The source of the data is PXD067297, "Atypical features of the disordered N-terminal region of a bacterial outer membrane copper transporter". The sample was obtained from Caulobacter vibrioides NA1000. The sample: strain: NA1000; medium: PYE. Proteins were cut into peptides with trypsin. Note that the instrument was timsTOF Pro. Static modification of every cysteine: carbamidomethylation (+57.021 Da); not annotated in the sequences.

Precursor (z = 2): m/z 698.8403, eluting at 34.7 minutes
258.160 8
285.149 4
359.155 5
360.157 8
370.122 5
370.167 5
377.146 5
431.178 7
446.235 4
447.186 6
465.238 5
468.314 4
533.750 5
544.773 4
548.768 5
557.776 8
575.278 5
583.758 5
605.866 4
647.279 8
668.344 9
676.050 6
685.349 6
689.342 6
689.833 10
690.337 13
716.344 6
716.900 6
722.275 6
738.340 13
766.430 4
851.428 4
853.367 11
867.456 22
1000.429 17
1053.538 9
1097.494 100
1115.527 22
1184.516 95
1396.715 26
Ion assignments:
446.24: y4
575.28: y5 +E
738.34: y6 +Y
853.37: y7 +D
1000.43: y8 +F
1097.49: y9 +P
1184.52: y10 +S
583.76: y10-H2O++
689.83: p-H2O++
360.16: int. PFD
447.19: int. SPFD
690.34: p-H2O++ iso1
Proposed sequence: LVSPFDYENNAK
Certainty: almost certain, 99%
Alternatives: nothing close
Modifications: none
Theoretical neutral mass: 1395.6670 Da
Explained intensity: 57%
Cleavages seen: 7 of 11
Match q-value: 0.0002
Protein match: ATP-dependent helicase, dinG family (CCNA_02118, A0A0H3C881)
Position in protein: 519-530
Organism: Caulobacter vibrioides
Measured neutral mass: 1395.666 Da
Stretches of unproven order: L1-V2, N9-K12